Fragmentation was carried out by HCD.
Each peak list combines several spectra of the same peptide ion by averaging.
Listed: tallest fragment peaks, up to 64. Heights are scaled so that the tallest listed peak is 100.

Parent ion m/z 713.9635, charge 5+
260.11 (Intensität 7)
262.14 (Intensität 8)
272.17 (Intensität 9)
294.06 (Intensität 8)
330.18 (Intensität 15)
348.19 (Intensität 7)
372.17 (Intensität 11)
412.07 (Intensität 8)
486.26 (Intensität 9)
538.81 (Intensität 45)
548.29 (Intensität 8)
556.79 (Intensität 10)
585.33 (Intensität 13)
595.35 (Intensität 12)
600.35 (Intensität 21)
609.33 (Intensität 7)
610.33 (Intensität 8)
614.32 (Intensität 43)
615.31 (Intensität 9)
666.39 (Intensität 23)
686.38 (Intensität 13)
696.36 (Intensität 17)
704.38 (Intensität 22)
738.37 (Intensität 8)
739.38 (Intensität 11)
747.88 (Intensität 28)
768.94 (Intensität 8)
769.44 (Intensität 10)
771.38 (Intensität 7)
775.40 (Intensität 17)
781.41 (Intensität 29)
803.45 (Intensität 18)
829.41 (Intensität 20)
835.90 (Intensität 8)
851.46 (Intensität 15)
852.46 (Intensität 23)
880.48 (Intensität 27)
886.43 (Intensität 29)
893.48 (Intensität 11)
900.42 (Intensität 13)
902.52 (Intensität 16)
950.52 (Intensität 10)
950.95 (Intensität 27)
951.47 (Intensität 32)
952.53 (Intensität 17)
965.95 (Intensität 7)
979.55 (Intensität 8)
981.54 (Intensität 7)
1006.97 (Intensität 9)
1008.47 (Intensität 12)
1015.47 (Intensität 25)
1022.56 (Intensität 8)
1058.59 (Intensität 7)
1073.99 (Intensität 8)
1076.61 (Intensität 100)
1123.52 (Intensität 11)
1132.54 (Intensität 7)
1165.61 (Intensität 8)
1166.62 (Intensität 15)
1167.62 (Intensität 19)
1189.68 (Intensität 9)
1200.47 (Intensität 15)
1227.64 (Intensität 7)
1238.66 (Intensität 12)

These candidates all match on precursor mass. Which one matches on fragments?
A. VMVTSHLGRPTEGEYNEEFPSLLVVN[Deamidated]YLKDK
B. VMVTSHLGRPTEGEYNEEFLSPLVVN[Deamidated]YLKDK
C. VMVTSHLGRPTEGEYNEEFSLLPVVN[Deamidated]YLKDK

Best fit: C
Count the b and y ions that match: 13 for A, 15 for B and 17 for C.

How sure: 99%
Marked peaks:
262.14	y2
666.39	y5
781.41	y6
880.48	y7
979.55	y8
1076.61	y9
538.81	y9(2+)
1189.68	y10
595.35	y10(2+)
768.94	y13(2+)
330.18	b3
981.54	b9
747.88	b14(2+)
829.41	b15(2+)
886.43	b16(2+)
950.95	b17(2+)
1132.54	b20(2+)
1058.59	y9-H2O
1006.97	b18-NH3(2+)
1123.52	b20-H2O(2+)
348.19	int(FSL)
769.44	y13(2+) iso1
951.47	b17(2+) iso1